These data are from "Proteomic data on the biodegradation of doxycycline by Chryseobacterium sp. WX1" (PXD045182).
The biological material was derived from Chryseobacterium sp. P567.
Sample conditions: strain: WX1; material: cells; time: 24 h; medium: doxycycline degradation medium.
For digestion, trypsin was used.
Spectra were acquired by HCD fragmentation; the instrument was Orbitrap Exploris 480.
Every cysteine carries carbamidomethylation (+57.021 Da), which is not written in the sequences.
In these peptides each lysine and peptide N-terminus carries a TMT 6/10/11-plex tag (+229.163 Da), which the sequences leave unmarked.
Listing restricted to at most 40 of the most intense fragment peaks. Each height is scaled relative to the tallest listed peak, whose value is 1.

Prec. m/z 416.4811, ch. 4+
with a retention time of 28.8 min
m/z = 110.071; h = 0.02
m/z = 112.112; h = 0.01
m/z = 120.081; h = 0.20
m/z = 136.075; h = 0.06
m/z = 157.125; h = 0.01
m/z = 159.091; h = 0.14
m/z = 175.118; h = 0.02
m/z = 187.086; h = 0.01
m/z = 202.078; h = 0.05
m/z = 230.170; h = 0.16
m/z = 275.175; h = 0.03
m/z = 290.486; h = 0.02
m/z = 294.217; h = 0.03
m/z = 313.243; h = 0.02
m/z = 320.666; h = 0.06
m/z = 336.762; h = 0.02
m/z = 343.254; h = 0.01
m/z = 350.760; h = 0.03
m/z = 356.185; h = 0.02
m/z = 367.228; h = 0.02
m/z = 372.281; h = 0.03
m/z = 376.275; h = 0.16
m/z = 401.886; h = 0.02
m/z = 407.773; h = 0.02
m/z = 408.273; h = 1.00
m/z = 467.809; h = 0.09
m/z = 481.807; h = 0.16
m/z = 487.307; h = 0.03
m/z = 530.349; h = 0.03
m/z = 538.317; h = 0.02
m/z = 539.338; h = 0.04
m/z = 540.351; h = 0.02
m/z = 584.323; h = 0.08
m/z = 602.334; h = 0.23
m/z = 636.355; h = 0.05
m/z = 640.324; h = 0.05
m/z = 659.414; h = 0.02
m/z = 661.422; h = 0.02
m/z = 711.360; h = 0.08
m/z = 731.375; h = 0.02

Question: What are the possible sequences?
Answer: HSAN[+0.9840]AWLNYK (0.95)

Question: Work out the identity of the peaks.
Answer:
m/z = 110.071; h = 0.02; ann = immonium H
m/z = 112.112; h = 0.01; ann = ?
m/z = 120.081; h = 0.20; ann = ?
m/z = 136.075; h = 0.06; ann = immonium Y
m/z = 157.125; h = 0.01; ann = ?
m/z = 159.091; h = 0.14; ann = immonium W
m/z = 175.118; h = 0.02; ann = ?
m/z = 187.086; h = 0.01; ann = ?
m/z = 202.078; h = 0.05; ann = ?
m/z = 230.170; h = 0.16; ann = cleaved tag
m/z = 275.175; h = 0.03; ann = ?
m/z = 290.486; h = 0.02; ann = ?
m/z = 294.217; h = 0.03; ann = ?
m/z = 313.243; h = 0.02; ann = ?
m/z = 320.666; h = 0.06; ann = b(4)^2+
m/z = 336.762; h = 0.02; ann = ?
m/z = 343.254; h = 0.01; ann = ?
m/z = 350.760; h = 0.03; ann = ?
m/z = 356.185; h = 0.02; ann = b(5)^2+
m/z = 367.228; h = 0.02; ann = b(1)
m/z = 372.281; h = 0.03; ann = ?
m/z = 376.275; h = 0.16; ann = y(1)
m/z = 401.886; h = 0.02; ann = ?
m/z = 407.773; h = 0.02; ann = ?
m/z = 408.273; h = 1.00; ann = ?
m/z = 467.809; h = 0.09; ann = ?
m/z = 481.807; h = 0.16; ann = ?
m/z = 487.307; h = 0.03; ann = ?
m/z = 530.349; h = 0.03; ann = ?
m/z = 538.317; h = 0.02; ann = ?
m/z = 539.338; h = 0.04; ann = y(2)
m/z = 540.351; h = 0.02; ann = ?
m/z = 584.323; h = 0.08; ann = ?
m/z = 602.334; h = 0.23; ann = ?
m/z = 636.355; h = 0.05; ann = y(3)-17
m/z = 640.324; h = 0.05; ann = b(4)
m/z = 659.414; h = 0.02; ann = ?
m/z = 661.422; h = 0.02; ann = ?
m/z = 711.360; h = 0.08; ann = b(5)
m/z = 731.375; h = 0.02; ann = ?

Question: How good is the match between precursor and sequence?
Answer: Theoretical m/z = 416.4806, thus error = +1.3 ppm.

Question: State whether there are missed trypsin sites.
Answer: No missed sites.